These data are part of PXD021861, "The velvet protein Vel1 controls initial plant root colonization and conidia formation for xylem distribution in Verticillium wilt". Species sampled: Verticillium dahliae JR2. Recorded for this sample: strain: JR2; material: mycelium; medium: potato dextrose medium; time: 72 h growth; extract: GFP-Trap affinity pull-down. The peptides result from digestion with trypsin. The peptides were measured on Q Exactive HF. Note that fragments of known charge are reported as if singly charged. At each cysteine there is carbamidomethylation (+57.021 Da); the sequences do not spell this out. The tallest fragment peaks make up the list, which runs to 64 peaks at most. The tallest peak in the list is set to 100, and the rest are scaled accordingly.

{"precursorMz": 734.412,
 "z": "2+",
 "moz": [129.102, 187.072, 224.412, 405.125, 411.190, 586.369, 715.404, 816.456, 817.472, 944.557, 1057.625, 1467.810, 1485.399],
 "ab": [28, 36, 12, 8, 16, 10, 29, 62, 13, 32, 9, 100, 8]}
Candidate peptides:
1. [Gln->pyro-Glu]-QLGELKTELGQLR [0.90]
Modified residues: cyclisation to pyroglutamate on the N-terminus
Elemental formula: C64H110N18O21
Intensity explained: 81%
Backbone bonds with an ion: 5 of 12
Fragment assignments: [(586.37, "y5"), (715.40, "y6"), (816.46, "y7"), (944.56, "y8"), (1057.63, "y9"), (411.19, "b4"), (1467.81, "precursor"), (187.07, "int GE")]